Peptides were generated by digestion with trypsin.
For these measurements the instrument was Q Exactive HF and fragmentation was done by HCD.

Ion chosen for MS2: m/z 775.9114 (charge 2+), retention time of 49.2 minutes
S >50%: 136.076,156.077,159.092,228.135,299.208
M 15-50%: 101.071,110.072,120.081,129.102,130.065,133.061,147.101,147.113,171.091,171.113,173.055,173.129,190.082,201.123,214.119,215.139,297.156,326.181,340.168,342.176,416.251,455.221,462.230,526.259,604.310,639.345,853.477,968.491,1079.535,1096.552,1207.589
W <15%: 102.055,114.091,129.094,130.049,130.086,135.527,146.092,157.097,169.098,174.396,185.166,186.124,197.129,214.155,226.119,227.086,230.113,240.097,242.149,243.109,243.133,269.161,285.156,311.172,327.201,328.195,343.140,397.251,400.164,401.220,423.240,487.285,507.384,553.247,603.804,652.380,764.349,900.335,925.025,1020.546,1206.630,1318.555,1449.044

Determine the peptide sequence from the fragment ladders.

Neutral mass 1549.808 Da (precursor m/z 775.9114, 2+).

y ions: C-terminus first, starting mass water plus a proton (19.018):
y1 156.077: +137.059 = H
y2 269.161: +113.084 = L/I
y3 326.181: +57.020 = G
y4 455.221: +129.040 = E
y5 526.259: +71.038 = A
y6 639.345: +113.086 = L/I
y8 853.477: +214.132 = a gap that could be L/I + T
y9 968.491: +115.014 = D
y10 1096.552: +128.061 = Q
From: last y ion; to: whole peptide (MH+); difference: 454.26 = residues not identified by this step

Here is the b series, read from the N-terminus and starting from a proton (1.007):
b2 171.113: +170.106 = a gap that could be A + V, or G + L/I
b3 228.135: +57.022 = G
b4 327.201: +99.066 = V

b 327.201 plus y 1096.552 differs from the neutral mass plus two protons by 128.07 = Q

Sequence with mass gaps: [170.106]GVQQD[214.132]LAEGLH. Each L may be isoleucine.

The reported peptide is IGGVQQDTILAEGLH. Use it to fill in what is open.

170.106: IG, 170.106 by calculation
214.132: TI, 214.132 by calculation
Its calculated mass is 1549.810 Da, and the precursor gives 1549.808.

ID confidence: confident
Fragment annotation: y1+ 156.077 | b3+ 228.135 | a4+ 299.208 | Imm-H 110.072 | y6+ 639.345 | b2+ 171.113 | y11-NH3+ 1207.589 | y5+ 526.259 | y9+ 968.491 | y10+ 1096.552 | y3+ 326.181 | Imm-Q 101.071 | y10-NH3+ 1079.535 | int. GGV 214.119 | y8+ 853.477 | y4+ 455.221 | int. GGVQ 342.176 | y11-H2O++ isotope 604.310 | b4+ 327.201 | Imm-E 102.055 | y11-H2O++ 603.804 | y2+ 269.161 | int. GVQ 285.156